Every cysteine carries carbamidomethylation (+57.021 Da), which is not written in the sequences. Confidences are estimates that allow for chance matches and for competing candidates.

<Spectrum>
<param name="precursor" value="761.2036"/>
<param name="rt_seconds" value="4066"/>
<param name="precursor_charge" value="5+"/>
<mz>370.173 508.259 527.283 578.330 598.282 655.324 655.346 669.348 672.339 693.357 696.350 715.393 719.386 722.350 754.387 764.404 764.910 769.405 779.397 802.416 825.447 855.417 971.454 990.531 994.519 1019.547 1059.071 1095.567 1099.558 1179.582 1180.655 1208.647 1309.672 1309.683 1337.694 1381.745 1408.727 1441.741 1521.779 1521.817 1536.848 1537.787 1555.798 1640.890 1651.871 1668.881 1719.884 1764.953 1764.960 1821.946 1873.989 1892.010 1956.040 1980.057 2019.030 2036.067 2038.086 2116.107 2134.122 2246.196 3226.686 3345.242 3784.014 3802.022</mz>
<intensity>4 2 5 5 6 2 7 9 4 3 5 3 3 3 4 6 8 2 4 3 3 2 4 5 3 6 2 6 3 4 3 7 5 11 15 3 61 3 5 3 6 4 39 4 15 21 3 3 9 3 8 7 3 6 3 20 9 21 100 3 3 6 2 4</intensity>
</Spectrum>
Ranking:
#1 TKGGMIVDVHGIEAFLPGSQIDVKPIKDYDQFVGK | very strong, 99%
PTMs: none; Monoisotopic mass: 3800.9811 Da; Error: +0.1 ppm; Matched intensity: 71%; Backbone bonds with an ion: 17 of 34; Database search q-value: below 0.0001; Taxon: Chryseobacterium nematophagum; Precursor neutral mass: 3800.982 Da
Fragment assignments: 578.330 (y_5), 693.357 (y_6), 971.454 (y_8), 1099.558 (y_9), 1309.683 (y_11), 655.346 (y_11++), 719.386 (y_12++), 1536.848 (y_13), 1651.871 (y_14), 1764.953 (y_15), 1980.057 (y_17), 990.531 (y_17++), 2134.122 (y_19), 802.416 (b_8), 1095.567 (b_11), 1208.647 (b_12), 1337.694 (b_13), 669.348 (b_13++), 1408.727 (b_14), 1555.798 (b_15), 1668.881 (b_16), 2116.107 (y_19-H2O), 696.350 (b_14-NH3++), 1537.787 (b_15-H2O), 769.405 (b_15-H2O++), 1180.655 (a_12), 1640.890 (a_16), 3802.022 (p), 370.173 (internal PGSQ), 598.282 (internal PGSQID)

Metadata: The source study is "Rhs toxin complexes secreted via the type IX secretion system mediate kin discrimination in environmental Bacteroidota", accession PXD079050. Source species: Chryseobacterium nematophagum. Sample details: material: culture supernatant (secreted proteins); time: overnight culture; extract: TCA precipitation. Proteins were subjected to digestion with trypsin. Instrument = timsTOF HT.